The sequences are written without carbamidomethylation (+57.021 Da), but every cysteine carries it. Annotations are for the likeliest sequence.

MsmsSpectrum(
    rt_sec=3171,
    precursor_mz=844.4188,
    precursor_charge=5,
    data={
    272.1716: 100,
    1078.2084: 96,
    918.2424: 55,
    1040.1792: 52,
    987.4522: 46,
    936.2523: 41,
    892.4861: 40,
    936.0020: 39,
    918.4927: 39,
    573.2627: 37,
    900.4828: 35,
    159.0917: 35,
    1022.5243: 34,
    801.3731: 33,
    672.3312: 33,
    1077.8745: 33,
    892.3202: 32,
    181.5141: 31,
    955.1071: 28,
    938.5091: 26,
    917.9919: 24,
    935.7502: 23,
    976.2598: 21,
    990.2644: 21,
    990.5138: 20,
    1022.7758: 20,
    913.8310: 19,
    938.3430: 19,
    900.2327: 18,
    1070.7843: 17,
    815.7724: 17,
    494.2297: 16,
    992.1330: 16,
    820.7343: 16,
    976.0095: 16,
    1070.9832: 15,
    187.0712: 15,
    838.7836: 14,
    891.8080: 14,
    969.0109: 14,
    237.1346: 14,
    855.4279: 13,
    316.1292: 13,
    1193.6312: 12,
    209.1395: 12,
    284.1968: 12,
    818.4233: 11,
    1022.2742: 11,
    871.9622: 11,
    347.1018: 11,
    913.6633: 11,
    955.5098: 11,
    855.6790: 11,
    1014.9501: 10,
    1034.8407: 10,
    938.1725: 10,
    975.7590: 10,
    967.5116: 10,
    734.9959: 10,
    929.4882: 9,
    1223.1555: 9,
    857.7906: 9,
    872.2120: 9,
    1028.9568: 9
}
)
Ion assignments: 272.1716 = y(2), 573.2627 = y(5), 672.3312 = y(6), 801.3731 = y(7), 987.4522 = y(8), 494.2297 = y(8)^2+, 892.4861 = b(17)^2+, 838.7836 = b(23)^3+, 857.7906 = b(24)^3+, 929.4882 = b(26)^3+, 1040.1792 = b(29)^3+, 1077.8745 = b(30)^3+, 284.1968 = int. VAL, 159.0917 = imm. W, 1078.2084 = b(30)^3+ isotope
Peptide: KAEEPPIVVALDAHEALNREFLAGTNGCDIWEVDADPR (90%)
Modifications: only the fixed ones
Chemical formula: C184H285N51O61S
Monoisotopic mass: 4217.0488 Da
Precursor error: +2.1 ppm
Matched intensity: 38%
Cleavages seen: 10 of 37
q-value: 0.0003
Precursor neutral mass: 4217.058 Da

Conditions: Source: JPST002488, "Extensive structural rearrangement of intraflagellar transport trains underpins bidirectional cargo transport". The sample is from Chlamydomonas reinhardtii. The sample: strain: CC-4422 (dhc1b-3, mt+); genotype: dhc1b-3 temperature-sensitive dynein-2 heavy chain mutant; material: cilia; treatment: 34 °C for 10 hours, in situ DSSO cross-linking; medium: Tris-acetate-phosphate (TAP); extract: DSSO cross-linked peptides, size exclusion chromatography fraction; fraction: SEC B2. Protease: trypsin. For these measurements the instrument was Orbitrap Eclipse.